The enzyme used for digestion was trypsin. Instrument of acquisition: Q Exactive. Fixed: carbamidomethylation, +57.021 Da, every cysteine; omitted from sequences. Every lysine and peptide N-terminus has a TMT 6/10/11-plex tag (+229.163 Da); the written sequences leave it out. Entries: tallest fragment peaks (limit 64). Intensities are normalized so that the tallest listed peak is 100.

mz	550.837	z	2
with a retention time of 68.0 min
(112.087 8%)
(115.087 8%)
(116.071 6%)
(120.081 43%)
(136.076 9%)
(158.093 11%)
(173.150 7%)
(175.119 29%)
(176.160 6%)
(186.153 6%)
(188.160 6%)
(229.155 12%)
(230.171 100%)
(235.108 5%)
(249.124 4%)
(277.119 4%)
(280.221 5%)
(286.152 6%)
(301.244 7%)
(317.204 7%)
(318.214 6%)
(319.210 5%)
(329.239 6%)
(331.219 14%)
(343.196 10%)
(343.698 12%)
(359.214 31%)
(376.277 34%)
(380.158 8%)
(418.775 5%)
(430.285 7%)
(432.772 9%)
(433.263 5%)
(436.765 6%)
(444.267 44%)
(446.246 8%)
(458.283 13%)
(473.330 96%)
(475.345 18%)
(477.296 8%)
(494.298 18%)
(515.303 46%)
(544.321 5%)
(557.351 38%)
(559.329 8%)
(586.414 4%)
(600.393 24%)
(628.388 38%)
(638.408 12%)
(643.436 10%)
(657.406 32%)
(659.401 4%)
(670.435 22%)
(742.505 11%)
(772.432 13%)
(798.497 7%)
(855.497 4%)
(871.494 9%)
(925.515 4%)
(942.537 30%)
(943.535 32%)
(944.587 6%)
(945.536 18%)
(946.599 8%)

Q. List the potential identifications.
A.
- VDIIQQR (very strong)

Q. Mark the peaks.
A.
- imm(R-NH3), 112.09
- y1-NH3, 158.09
- y1, 175.12
- whole tag, 230.17
- y2-NH3, 286.15
- a1, 301.24
- b1, 329.24
- b2, 444.27
- y4, 544.32
- b3, 557.35
- y5, 657.41
- b4, 670.44
- y6, 772.43
- b5, 798.50

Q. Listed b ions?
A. b1, b2, b3, b4 and b5.

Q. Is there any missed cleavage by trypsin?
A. Zero missed sites.